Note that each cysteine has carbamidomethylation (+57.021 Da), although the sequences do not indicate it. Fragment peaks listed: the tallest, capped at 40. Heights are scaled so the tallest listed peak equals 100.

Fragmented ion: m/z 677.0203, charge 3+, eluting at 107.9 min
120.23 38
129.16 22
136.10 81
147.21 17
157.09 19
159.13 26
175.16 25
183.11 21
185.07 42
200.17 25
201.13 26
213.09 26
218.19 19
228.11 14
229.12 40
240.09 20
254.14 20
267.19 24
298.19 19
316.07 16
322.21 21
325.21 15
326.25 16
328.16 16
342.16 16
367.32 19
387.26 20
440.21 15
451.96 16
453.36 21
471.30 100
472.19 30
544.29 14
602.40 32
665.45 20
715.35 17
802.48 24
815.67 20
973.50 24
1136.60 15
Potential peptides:
1) LDLASVFFYNGSIMPGVAK, 0.99
Molecular formula: C95H145N21O26S | Share of listed intensity explained: 57% | Bond coverage: 11 of 18 | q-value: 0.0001 | Observed mass: 2028.039 Da
Peak annotations: 120.23 is imm(F), 129.16 is y1-H2O, 136.10 is imm(Y), 147.21 is y1, 159.13 is y3^2, 200.17 is y2-H2O, 201.13 is a2 or y2-NH3, 218.19 is y2, 229.12 is b2, 342.16 is b3, 453.36 is y5-H2O, 471.30 is y5, 472.19 is y5 13C, 602.40 is y6, 715.35 is y7, 802.48 is y8, 973.50 is y10, 1136.60 is y11

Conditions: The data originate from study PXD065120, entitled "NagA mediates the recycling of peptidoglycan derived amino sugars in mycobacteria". In terms of species, the sample is from Mycolicibacterium smegmatis. Conditions of this sample: material: whole cells; medium: Middlebrook 7H9; time: mid-exponential phase (OD600 0.8); genotype: wild type. Digestion protease: trypsin. Note that the instrument was Orbitrap Fusion. Fragment masses are of low resolution, good to about 0.5 m/z.